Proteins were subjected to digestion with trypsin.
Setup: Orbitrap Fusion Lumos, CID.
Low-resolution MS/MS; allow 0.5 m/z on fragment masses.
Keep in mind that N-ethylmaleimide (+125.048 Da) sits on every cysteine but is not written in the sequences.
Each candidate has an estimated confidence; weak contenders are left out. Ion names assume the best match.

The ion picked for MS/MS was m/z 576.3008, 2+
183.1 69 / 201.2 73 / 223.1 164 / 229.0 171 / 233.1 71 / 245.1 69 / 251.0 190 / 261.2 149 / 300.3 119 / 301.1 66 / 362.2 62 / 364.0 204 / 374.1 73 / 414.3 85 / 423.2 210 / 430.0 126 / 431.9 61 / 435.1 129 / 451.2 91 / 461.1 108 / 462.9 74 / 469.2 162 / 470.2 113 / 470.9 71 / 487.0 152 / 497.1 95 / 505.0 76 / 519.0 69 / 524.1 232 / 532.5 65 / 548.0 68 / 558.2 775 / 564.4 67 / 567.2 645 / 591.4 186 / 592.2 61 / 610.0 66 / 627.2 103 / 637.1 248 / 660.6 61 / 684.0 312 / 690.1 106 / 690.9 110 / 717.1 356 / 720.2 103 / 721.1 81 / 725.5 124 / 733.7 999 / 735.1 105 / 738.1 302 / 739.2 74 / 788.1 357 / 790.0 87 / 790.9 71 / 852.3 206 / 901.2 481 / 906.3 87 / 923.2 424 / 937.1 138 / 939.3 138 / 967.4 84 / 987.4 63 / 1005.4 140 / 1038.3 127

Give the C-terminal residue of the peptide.
Lysine, i.e. K.

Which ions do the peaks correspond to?
423.2 y3 +FEK, 524.1 y4 +T, 637.1 y5 +L, 738.1 y6 +T, 852.3 y7 +N, 923.2 y8 +A, 1038.3 y9 +D, 229.0 b2 +LD, 1005.4 b9, 720.2 y6-H2O, 906.3 y8-NH3, 497.1 b5-H2O, 987.4 b9-H2O, 567.2 prec-H2O^2+, 739.2 y6 iso1

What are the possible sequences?
LDANTLTFEK
ID confidence: 99%

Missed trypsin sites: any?
No.